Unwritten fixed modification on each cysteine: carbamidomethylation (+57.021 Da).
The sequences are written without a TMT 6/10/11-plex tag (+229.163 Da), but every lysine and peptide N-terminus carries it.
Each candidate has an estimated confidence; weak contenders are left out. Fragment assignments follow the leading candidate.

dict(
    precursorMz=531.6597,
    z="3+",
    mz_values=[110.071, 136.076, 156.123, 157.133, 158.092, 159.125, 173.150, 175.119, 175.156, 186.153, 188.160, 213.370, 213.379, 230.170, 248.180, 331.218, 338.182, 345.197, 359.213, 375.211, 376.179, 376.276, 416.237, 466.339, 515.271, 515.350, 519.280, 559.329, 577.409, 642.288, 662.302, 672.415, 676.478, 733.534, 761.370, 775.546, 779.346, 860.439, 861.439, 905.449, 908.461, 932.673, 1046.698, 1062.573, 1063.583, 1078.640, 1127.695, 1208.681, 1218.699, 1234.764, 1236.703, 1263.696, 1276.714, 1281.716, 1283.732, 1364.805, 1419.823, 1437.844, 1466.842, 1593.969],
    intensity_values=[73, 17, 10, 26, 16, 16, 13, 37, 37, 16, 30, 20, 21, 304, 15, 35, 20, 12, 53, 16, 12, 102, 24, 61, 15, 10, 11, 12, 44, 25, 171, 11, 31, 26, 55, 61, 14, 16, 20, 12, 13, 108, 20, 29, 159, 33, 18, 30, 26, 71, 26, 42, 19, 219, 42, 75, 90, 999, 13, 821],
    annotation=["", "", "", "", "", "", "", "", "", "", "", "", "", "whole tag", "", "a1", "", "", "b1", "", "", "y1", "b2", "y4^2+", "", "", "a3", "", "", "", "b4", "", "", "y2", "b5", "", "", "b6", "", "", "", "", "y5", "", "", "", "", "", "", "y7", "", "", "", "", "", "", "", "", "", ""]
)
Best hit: EGMDVVKK
Confidence: strong, 90%
Lower-ranked matches: n/a
Modifications: only the fixed ones | Elemental formula: C62[13C]12H128N13[15N]3O19S | Calculated mass: 1591.9576 Da | Error: -0.2 ppm | Share of listed intensity explained: 22% | Observed mass: 1591.957 Da

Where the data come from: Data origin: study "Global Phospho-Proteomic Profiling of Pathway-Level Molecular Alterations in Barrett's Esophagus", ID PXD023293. The sample was sourced from Homo sapiens. Sample details: material: esophageal biopsy; multiplexed: Barrett's esophagus, paired adjacent normal and non-Barrett's control biopsies. Peptides were produced with trypsin as the protease. Spectra were acquired on Q Exactive HF-X. The peak lists were processed by MaxQuant, which moves fragments of known charge to their 1+ m/z.